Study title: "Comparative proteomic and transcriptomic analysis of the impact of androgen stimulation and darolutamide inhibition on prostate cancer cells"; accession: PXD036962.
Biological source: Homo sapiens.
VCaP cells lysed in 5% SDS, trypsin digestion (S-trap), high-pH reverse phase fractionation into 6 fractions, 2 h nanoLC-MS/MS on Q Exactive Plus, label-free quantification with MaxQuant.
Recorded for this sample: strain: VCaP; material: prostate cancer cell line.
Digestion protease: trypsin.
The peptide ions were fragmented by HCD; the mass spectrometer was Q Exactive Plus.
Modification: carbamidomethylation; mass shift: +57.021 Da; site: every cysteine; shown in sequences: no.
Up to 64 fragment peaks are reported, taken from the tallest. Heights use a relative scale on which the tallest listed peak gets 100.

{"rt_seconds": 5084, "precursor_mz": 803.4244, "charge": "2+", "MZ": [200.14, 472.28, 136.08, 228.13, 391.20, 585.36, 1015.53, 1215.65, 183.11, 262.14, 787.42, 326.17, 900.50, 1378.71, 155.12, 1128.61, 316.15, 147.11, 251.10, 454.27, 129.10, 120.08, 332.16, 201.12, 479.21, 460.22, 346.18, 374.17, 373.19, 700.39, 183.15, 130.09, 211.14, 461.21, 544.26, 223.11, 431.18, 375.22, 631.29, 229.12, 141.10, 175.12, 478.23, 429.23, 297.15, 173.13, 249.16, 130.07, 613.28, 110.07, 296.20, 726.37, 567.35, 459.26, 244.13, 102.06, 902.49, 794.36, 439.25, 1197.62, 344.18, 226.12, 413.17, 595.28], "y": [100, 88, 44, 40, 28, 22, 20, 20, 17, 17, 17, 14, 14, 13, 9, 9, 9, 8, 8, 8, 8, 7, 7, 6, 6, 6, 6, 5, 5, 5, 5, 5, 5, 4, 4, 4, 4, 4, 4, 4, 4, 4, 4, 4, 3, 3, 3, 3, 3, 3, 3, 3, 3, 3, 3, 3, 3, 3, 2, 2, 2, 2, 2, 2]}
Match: NLYSLDLSDLPLDK
Posterior probability: 99%
PTMs: none
Molecular formula: C72H116N16O25
Matched intensity: 87%
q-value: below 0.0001
Taxon: Homo sapiens
Order not fixed by the main ion series: N1-L2
Peak annotations:
ion	m/z
y(1)-H2O	129.10
y(1)-NH3	130.09
Y immonium	136.08
y(1)	147.11
int. SL-CO	173.13
int. SL-H2O	183.11
int. LP-CO	183.15
a(2)	200.14
int. SL	201.12
int. LP	211.14
int. YS-CO	223.11
b(2)	228.13
int. LD	229.12
y(2)-H2O	244.13
int. YS	251.10
y(2)	262.14
int. SLD	316.15
int. DLP	326.17
b(3)-H2O	373.19
b(3)-NH3	374.17
y(3)	375.22
b(3)	391.20
int. SLDL	429.23
int. DLSD	431.18
int. DLPL	439.25
y(4)-H2O	454.27
b(4)-H2O	460.22
b(4)-NH3	461.21
y(4)	472.28
b(4)	478.23
int. YSLD	479.21
y(5)-H2O	567.35
y(5)	585.36
y(6)	700.39
y(7)	787.42
y(8)	900.50
y(9)	1015.53
y(10)	1128.61
y(11)	1215.65
y(12)	1378.71